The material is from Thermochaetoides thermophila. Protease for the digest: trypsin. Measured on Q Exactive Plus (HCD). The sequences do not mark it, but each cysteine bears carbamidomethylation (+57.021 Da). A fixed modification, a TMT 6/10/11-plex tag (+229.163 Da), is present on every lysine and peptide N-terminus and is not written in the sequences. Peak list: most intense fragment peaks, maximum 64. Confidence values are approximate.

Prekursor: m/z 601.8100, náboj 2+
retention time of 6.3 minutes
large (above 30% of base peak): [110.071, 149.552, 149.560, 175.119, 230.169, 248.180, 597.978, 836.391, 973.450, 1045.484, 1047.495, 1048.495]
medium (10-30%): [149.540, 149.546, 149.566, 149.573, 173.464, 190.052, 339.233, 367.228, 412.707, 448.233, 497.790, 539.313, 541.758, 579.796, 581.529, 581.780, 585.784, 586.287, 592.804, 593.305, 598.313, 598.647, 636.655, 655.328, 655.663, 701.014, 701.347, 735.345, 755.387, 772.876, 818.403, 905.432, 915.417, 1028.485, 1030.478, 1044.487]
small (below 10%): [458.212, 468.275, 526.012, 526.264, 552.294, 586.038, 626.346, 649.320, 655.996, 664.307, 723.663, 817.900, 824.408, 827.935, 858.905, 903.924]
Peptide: HTASECLR
P(correct): 0.99
Modified residues: only the fixed ones
Formula: C46[13C]4H84N15[15N]O16S
Monoisotopic mass: 1201.6076 Da
Mass error: -1.8 ppm
From protein: Cytochrome c oxidase assembly protein (CTHT_0013400, G0S1F4)
Protein's organism: Chaetomium thermophilum
What each peak is: y1 = 175.12, y3 = 448.23, y5 = 664.31, y6 = 735.35, y7 = 836.39, b1 = 367.23, b2 = 468.28, b3 = 539.31, b4 = 626.35, b5 = 755.39, b6 = 915.42, b6++ = 458.21, a1 = 339.23, p-H2O++ = 592.80, imm. H = 110.07, whole tag = 230.17, p-H2O++ isotope = 593.31